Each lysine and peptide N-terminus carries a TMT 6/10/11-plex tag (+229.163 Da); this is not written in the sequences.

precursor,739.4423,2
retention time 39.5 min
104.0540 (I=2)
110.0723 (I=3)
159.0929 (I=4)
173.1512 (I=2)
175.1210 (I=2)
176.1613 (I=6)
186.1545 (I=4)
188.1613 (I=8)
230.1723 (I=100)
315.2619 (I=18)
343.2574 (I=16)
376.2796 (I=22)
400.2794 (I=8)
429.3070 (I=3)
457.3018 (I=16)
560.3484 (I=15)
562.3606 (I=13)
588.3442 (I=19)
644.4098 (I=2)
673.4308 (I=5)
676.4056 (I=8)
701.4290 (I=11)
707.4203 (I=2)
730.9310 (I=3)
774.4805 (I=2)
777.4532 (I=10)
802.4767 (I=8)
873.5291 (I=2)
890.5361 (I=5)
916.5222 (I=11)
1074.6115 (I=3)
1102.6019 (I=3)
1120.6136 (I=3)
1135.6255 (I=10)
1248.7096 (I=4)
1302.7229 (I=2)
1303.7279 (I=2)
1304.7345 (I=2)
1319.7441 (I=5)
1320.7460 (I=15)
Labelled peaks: 376.2796 = y1 +K; 562.3606 = y2 +W; 676.4056 = y3 +N; 777.4532 = y4 +T; 890.5361 = y5 +L; 1135.6255 = y8 +GGM; 343.2574 = b1 +L; 400.2794 = b2 +G; 457.3018 = b3 +G; 588.3442 = b4 +M; 701.4290 = b5 +L; 802.4767 = b6 +T; 916.5222 = b7 +N; 1102.6019 = b8 +W; 315.2619 = a1; 429.3070 = a3; 560.3484 = a4; 673.4308 = a5; 774.4805 = a6; 1074.6115 = a8; 730.9310 = precursor-NH3^2; 104.0540 = M immonium; 159.0929 = W immonium; 230.1723 = whole tag
Hits:
#1 LGGMLTNWK (confident)
Chemical formula: C62[13C]8H114N14[15N]2O16S
Monoisotopic mass: 1476.8529 Da
Precursor mass error: +11.6 ppm
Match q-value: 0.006
Order taken from the database: none

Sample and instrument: Peptides were produced with trypsin as the protease. The method of fragmentation was HCD.